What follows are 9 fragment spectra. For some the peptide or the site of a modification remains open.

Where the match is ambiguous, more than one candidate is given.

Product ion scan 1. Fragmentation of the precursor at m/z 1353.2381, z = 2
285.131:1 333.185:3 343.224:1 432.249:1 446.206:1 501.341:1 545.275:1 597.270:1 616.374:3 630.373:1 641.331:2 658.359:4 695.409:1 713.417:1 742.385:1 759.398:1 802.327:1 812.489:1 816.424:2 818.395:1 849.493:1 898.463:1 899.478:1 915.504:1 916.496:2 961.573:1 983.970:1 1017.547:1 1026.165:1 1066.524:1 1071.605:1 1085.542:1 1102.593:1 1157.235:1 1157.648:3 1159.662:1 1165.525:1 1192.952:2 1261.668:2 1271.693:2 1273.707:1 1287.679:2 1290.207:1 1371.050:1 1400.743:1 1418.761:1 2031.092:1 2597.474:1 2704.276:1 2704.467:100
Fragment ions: 333.185 = y3 +ASR | 432.249 = y4 +V | 616.374 = y6 +LA | 1157.648 = y11 | 1271.693 = y12 +N | 1418.761 = y13 +F | 446.206 = b4 | 658.359 = b6 +LV | 759.398 = b7 +T | 816.424 = b8 +G | 915.504 = b9 +V | 1287.679 = b13 | 1400.743 = y13-H2O | 2031.092 = y20-NH3 | 641.331 = b6-NH3 | 695.409 = b7-CH4SO | 742.385 = b7-NH3 | 898.463 = b9-NH3
Interpretation: AIM[Oxidation]NLVTGVTSLAFNPTTEILAVASR
Estimated probability: 0.90
Neutral mass: 2704.462 Da
Order taken from the database: A1-N4, L5-V6, T10-A13, P16-I20, L21-A22, A24-R26

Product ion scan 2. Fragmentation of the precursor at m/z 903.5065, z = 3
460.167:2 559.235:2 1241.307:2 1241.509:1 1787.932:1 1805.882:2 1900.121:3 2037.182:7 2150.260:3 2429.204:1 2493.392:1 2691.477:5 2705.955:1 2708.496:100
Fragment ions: 1900.121 = y16 | 2037.182 = y17 +H | 2150.260 = y18 +I | 2493.392 = y21 +DEV | 460.167 = b4 | 559.235 = b5 +V | 2708.496 = precursor
Interpretation: TNDEVIHSIFKAYIQRLLHALAR
Estimated probability: 0.60
Alternative assignments: another sequence or form (0.40)
Neutral mass: 2707.498 Da

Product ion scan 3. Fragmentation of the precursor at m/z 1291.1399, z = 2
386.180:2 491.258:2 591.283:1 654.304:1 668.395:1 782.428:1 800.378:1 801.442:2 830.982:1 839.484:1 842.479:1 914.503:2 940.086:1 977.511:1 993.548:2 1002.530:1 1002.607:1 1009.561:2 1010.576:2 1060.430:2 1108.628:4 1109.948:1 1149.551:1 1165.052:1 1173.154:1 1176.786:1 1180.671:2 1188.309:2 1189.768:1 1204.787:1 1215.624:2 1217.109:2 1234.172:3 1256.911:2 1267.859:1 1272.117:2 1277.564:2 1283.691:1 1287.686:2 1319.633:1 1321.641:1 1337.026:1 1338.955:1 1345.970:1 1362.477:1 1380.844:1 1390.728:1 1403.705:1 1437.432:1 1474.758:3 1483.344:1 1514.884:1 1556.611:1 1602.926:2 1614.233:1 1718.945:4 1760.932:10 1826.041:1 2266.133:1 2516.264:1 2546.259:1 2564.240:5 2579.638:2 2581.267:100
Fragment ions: 491.258 = y5 | 1321.641 = y13 | 386.180 = b3 +WQA | 782.428 = b7-H2O | 2581.267 = precursor
Interpretation: WQALSTLLEAFGNSPTIM[Oxidation]NGSATR
Estimated probability: 0.60
Alternative assignments: another sequence or form (0.40)
Neutral mass: 2580.265 Da

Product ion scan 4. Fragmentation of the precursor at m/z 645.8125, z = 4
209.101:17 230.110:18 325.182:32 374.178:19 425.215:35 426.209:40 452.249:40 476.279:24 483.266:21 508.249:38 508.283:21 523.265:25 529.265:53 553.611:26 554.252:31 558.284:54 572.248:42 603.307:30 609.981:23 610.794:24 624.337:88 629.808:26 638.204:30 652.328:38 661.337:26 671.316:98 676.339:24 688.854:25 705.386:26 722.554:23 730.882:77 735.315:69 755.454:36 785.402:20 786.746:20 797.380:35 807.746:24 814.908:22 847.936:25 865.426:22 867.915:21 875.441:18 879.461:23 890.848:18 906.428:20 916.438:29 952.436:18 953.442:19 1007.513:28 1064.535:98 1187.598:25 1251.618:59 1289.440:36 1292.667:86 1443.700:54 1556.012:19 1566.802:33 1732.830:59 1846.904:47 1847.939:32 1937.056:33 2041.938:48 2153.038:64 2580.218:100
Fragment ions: 425.215 = y3 +YSR | 572.248 = y4 +M[Oxidation] | 735.315 = y5 +Y | 952.436 = y15++ | 676.339 = b12++ | 529.265 = b14+++ +AY | 1732.830 = b15 +F | 508.249 = y4-CH4SO | 671.316 = y5-CH4SO | 2580.218 = precursor
Interpretation: AAHFLHGC[Carbamidomethyl]NSKKAYFLYM[Oxidation]YSR
Estimated probability: 0.90
Neutral mass: 2579.221 Da
Order taken from the database: A1-H6, G7-K12, A13-Y14, Y19-R21

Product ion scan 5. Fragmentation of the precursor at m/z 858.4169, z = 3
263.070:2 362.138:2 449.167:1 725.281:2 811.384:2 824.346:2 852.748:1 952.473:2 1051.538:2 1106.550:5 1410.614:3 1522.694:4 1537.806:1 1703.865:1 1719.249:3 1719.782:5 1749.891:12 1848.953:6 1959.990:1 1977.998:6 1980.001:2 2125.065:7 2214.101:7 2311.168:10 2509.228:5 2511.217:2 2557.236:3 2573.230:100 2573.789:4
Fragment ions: 952.473 = y9 | 1051.538 = y10 +V | 1537.806 = y14 | 1749.891 = y16 +PD | 1848.953 = y17 +V | 1977.998 = y18 +E | 2125.065 = y19 +F | 1106.550 = y20++ +S | 2311.168 = y21 +V | 263.070 = b2 +DM[Oxidation] | 362.138 = b3 +V | 449.167 = b4 +S | 725.281 = b6 +FE | 824.346 = b7 +V | 1522.694 = b13 | 811.384 = b14++ +V | 1959.990 = y18-H2O | 2573.230 = precursor
Interpretation: DM[Oxidation]VSFEVPDHHVLVTASNDGFIK
Estimated probability: 0.90
Neutral mass: 2572.229 Da
Order taken from the database: D1-M2, P8-D9, H10-L13, T15-K23

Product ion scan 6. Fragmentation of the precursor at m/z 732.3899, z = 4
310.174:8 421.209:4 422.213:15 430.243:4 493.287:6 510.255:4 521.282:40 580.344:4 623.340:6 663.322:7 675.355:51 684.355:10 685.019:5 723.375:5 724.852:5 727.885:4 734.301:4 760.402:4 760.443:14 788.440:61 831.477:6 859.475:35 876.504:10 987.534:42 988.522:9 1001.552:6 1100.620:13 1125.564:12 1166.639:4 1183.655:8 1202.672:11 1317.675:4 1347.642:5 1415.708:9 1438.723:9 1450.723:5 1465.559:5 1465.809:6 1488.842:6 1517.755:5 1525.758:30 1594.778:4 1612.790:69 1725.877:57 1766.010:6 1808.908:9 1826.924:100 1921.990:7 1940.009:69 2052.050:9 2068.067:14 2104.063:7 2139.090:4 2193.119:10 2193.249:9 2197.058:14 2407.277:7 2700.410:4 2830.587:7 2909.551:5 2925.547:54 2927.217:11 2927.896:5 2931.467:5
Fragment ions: 310.174 = y2 +YK | 510.255 = y4 +AE | 623.340 = y5 +L | 1125.564 = y9 | 663.322 = y11++ +AE | 1438.723 = y12 +L | 1525.758 = y13 +S | 1612.790 = y14 +S | 1725.877 = y15 +L | 1826.924 = y16 +T | 1940.009 = y17 +L | 2068.067 = y18 +Q | 2139.090 = y19 +A | 422.213 = b4 | 521.282 = b5 +V | 675.355 = b7 +PG | 788.440 = b8 +I | 859.475 = b9 +A | 430.243 = b9++ | 987.534 = b10 +Q | 1100.620 = b11 +L | 421.209 = y3-H2O | 1594.778 = y14-H2O | 1808.908 = y16-H2O | 1183.655 = b12-H2O | 1921.990 = b19-NH3 | 493.287 = a5 | 760.443 = a8 | 831.477 = a9 | 727.885 = precursor-H2O++++ | 580.344 = int PGIAQL
Interpretation: NIHGVPGIAQLTLSSLAEHHEVLAEYK
Estimated probability: 0.99
Neutral mass: 2925.530 Da
Order taken from the database: N1-G4, P6-G7, A17-E18, H19-V22, A24-E25, Y26-K27

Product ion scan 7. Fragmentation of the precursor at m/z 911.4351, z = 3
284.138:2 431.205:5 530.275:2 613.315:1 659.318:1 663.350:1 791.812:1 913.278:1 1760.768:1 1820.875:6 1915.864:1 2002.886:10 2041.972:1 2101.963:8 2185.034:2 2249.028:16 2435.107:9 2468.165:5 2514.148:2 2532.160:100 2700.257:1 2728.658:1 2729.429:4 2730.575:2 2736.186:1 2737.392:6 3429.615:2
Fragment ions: 431.205 = y3 +HM[Oxidation]K | 659.318 = y5 +VE | 1915.864 = y15 | 2002.886 = y16 +S | 2101.963 = y17 +V | 2249.028 = y18 +F | 2435.107 = y19 +W | 2532.160 = y20 +P | 2185.034 = y18-CH4SO | 2468.165 = y20-CH4SO | 2514.148 = y20-H2O | 613.315 = b5-H2O | 284.138 = int PW | 530.275 = int PWFV
Interpretation: SIPWFVSDVTEHDFNWIVEHM[Oxidation]K
Estimated probability: 0.90
Neutral mass: 2731.283 Da
Order taken from the database: S1-I2, D8-I17, V18-E19, H20-K22

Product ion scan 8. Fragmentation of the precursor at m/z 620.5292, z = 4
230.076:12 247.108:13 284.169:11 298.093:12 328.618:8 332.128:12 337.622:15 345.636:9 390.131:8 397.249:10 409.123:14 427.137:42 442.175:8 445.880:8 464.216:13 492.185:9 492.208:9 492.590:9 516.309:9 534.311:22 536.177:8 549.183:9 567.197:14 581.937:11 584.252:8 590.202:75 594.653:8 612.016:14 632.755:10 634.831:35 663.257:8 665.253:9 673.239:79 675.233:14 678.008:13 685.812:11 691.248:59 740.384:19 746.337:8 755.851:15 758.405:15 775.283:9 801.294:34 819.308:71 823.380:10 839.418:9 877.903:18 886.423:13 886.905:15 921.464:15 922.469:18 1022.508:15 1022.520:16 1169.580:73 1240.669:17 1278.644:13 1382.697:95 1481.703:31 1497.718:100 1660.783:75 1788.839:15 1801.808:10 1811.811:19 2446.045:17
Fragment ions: 284.169 = y2 +HK | 397.249 = y3 +L | 534.311 = y4 +H | 758.405 = y6 +HS | 921.464 = y7 +Y | 1022.520 = y8 +T | 1169.580 = y9 +F | 634.831 = y10++ +V | 1382.697 = y11 +N | 1497.718 = y12 +D | 1660.783 = y13 +Y | 1788.839 = y14 +Q | 298.093 = b2 +HC[Carbamidomethyl] | 427.137 = b3 +E | 590.202 = b4 +Y | 691.248 = b5 +T | 819.308 = b6 +Q | 740.384 = y6-H2O | 886.423 = y14-NH3++ | 409.123 = b3-H2O | 673.239 = b5-H2O | 801.294 = b6-H2O | 663.257 = a5 | 230.076 = int DN | 492.208 = int YDNV
Interpretation: HC[Carbamidomethyl]EYTQYDNVFTYHSHLHK
Estimated probability: 0.99
Neutral mass: 2478.088 Da
Order taken from the database: H1-C2, H14-S15, H18-K19

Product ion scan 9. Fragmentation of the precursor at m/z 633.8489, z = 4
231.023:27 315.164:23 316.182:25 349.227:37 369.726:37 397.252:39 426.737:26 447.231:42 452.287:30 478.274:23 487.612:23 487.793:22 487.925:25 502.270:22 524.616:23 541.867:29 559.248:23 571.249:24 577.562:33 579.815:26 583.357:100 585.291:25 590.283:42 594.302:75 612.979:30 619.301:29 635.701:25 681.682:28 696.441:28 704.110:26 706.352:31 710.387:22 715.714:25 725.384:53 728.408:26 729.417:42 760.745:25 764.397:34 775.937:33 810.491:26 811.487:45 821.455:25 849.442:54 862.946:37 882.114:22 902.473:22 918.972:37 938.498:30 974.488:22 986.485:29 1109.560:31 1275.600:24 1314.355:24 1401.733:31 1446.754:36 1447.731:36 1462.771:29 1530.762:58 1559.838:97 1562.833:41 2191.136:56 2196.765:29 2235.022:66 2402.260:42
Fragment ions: 397.252 = y3 +IHK | 583.357 = y5 +SV | 696.441 = y6 +L | 810.491 = y7 +N | 452.287 = b4 | 1446.754 = b12 | 1559.838 = b13 +L | 918.972 = b15++ +YN | 478.274 = y8-H2O++ | 2191.136 = y18-H2O | 2402.260 = y20-NH3 | 315.164 = int NLS
Interpretation: LPLQWVDIAHLC[Carbamidomethyl]LYNLSVIHK
Estimated probability: 0.90
Neutral mass: 2531.366 Da
Order taken from the database: L1-Q4, W5-C12, S17-V18, I19-K21

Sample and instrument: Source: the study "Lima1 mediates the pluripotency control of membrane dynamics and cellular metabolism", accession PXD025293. The material is from Mus musculus. Digest: trypsin. Spectra from timsTOF Pro. The software merged each recognised isotope cluster into one peak at charge 1.